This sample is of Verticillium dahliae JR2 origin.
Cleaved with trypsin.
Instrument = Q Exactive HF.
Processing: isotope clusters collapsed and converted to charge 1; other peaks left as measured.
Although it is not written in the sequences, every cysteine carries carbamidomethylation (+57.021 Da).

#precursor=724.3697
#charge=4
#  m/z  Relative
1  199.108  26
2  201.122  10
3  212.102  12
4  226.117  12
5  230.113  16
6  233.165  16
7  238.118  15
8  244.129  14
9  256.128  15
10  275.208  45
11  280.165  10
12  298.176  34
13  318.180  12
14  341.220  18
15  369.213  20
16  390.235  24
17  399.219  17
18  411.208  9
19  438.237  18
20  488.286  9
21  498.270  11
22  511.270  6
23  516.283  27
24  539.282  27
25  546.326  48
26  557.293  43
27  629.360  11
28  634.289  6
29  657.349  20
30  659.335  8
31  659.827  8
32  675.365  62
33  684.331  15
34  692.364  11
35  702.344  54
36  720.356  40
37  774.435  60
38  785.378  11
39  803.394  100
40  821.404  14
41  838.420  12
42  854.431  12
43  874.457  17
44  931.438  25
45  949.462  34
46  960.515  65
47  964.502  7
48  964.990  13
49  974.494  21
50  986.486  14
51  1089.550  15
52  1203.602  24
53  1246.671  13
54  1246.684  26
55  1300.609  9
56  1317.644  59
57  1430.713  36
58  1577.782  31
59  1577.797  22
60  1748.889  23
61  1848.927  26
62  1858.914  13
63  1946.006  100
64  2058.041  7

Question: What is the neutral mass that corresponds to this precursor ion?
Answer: By the relation M = (m/z − 1.00728) × 4, M is 2893.450 Da.

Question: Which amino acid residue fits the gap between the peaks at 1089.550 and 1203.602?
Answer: The peaks are 114.052 apart, matching asparagine (N) with residue mass 114.043.

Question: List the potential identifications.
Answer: TPVTGTYTQPTGLFINNEWVEGVDKK
How sure: 0.95

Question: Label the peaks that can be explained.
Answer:
ion	m/z
y2	275.21
y3	390.24
y5	546.33
y6	675.37
y7	774.44
y8	960.52
y9	1089.55
y10	1203.60
y12	1430.71
y15^2	874.46
y16	1848.93
y17	1946.01
b2	199.11
b3	298.18
b4	399.22
b6	557.29
b7	720.36
b8	821.40
b9	949.46
y6-H2O	657.35
y11-NH3	1300.61
y17-H2O^2	964.50
y17-NH3^2	964.99
b3-H2O	280.17
b5-H2O	438.24
b6-H2O	539.28
b7-H2O	702.34
b8-H2O	803.39
a7	692.36
internal VT	201.12
internal TQ-H2O	212.10
internal QP	226.12
internal TQ	230.11
internal PTG-H2O	238.12
internal DK	244.13
internal PTG	256.13
internal GLF	318.18
internal PTGL	369.21
internal LFIN	488.29
internal PTGLF	516.28